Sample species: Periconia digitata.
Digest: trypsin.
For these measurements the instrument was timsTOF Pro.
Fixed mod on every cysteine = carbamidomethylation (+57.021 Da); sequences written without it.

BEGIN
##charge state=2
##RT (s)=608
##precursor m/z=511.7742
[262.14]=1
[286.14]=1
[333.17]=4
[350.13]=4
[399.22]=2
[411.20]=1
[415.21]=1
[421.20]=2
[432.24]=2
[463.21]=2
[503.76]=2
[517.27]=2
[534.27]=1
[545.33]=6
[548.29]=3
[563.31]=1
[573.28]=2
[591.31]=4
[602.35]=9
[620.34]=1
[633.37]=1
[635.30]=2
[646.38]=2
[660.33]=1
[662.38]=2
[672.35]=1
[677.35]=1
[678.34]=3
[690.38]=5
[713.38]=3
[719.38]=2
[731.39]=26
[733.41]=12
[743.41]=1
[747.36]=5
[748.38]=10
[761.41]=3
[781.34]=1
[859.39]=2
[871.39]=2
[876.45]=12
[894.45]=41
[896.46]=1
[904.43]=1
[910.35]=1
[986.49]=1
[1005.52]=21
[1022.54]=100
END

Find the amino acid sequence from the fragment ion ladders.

Taking the precursor at m/z 511.7742 with its charge of 2+, we get a neutral mass of 1021.534 Da.

We read the y series from the C-terminus, starting from water plus a proton (19.018):
y2 262.14: +243.12 = a gap that may be D + K, or R + S (this step gives no order)
y3 333.17: +71.03 = A
y4 432.24: +99.07 = V
y5 545.33: +113.09 = L/I
y6 602.35: +57.02 = G
y7 731.39: +129.04 = E
y8 894.45: +163.06 = Y
Step from the last y ion to MH+: 128.09 = K

Reading from the N-terminal end, the b series starts at a proton (1.007):
b(n) 421.20: +420.19 = a gap, left open
b(n) 591.31: +170.11 = a gap that may be A + V, or G + L/I (this step gives no order)
b(n) 690.38: +99.07 = V
b(n) 761.41: +71.03 = A
b(n) 876.45: +115.04 = D
End of the b ladder to MH+ - H2O: 128.08 = K

The peptide in the match is KYEGLVADK, at 1021.544 Da by calculation. The masses do not tell L from I, so that choice is not read from the ladders.

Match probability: 0.99
Marked peaks:
262.14  y2
333.17  y3
432.24  y4
545.33  y5
602.35  y6
731.39  y7
894.45  y8
421.20  b3
591.31  b5
690.38  b6
761.41  b7
876.45  b8
415.21  y4-17
713.38  y7-18
743.41  b7-18
662.38  a6
1022.54  prec
350.13  int. YEG
399.22  int. EGLV